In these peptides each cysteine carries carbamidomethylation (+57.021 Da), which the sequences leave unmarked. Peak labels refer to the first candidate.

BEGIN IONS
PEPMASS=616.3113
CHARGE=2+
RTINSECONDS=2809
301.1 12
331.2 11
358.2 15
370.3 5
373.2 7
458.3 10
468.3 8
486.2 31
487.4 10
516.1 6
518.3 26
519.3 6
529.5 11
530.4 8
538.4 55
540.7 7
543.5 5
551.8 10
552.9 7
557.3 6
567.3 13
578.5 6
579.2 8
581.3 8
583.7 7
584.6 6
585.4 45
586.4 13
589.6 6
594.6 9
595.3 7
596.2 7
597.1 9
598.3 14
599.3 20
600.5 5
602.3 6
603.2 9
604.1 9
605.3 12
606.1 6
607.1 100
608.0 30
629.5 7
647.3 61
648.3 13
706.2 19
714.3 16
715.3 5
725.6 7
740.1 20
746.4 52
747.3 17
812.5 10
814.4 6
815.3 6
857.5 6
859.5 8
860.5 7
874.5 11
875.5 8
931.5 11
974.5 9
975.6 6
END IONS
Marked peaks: 301.1 y3, 358.2 y4, 518.3 y5, 647.3 y6, 746.4 y7, 859.5 y8, 974.5 y9, 538.4 y10²⁺, 373.2 b4, 486.2 b5, 585.4 b6, 714.3 b7, 874.5 b8, 931.5 b9, 468.3 b5-H2O, 567.3 b6-H2O, 458.3 a5, 607.1 parent-H2O²⁺, 487.4 b5 isotope, 519.3 y5 isotope, 586.4 b6 isotope, 648.3 y6 isotope, 715.3 b7 isotope, 747.3 y7 isotope, 875.5 b8 isotope, 975.6 y9 isotope
Proposed sequence: GVTDLVECGPGK
Est. probability: 0.99
Competing matches: -
Chemical formula: C51H86N14O19S
Calculated mass: 1230.5914 Da
Precursor error: +13.5 ppm
Intensity explained: 62%
Observed mass: 1230.608 Da

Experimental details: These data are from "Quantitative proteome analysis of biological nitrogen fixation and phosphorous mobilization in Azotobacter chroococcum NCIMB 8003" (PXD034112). Label-free quantitative proteomics of the free-living diazotroph Azotobacter chroococcum grown under nitrogen-fixing (diazotrophic) and/or phosphorus-mobilizing conditions. Cells were sampled at matched growth and consumption rates to compare proteome changes between conditions. The dataset was later reanalysed to test how statistical methods affect functional enrichment. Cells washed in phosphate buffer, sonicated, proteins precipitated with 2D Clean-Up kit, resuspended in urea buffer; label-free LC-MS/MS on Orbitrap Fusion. The sample: organism: Azotobacter chroococcum; strain: NCIMB 8003; material: cells. Protease for the digest: trypsin. MS2 spectra: CID, acquired on Orbitrap Fusion. Fragment tolerance: 0.5 m/z.